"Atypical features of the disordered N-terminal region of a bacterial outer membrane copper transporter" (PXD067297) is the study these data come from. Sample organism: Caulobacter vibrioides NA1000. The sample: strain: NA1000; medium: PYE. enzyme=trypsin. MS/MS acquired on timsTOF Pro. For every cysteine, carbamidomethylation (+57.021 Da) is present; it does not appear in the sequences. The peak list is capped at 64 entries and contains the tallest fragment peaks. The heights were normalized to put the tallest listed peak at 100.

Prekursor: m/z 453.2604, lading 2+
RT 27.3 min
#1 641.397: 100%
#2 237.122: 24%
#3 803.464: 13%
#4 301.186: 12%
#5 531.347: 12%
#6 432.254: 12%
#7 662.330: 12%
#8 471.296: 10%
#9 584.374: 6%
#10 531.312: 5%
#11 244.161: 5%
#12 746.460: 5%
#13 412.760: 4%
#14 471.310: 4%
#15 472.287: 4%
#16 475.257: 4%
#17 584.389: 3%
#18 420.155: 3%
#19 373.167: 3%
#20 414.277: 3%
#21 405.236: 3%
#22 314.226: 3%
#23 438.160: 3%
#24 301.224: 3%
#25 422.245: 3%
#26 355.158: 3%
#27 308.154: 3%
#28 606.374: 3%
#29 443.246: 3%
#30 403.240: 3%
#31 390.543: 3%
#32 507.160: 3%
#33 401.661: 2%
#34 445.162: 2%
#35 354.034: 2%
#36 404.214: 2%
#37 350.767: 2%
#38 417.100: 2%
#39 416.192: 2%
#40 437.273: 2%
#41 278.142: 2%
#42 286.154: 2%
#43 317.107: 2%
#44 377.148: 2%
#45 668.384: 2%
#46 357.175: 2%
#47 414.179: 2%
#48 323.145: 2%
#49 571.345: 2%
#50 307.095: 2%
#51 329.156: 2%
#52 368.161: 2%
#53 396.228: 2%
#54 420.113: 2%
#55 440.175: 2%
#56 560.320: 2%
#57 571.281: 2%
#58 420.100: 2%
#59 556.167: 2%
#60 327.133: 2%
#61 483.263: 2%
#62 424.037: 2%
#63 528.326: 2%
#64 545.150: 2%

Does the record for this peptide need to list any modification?
None.

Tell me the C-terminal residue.
Lysine, i.e. K.

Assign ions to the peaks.
641.397 is y7+ | 237.122 is a2+ | 301.186 is y3+ | 471.296 is y5+ | 584.374 is y6+ | 244.161 is y2+ | 414.277 is y4+

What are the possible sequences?
TYGIGIGPK, 99%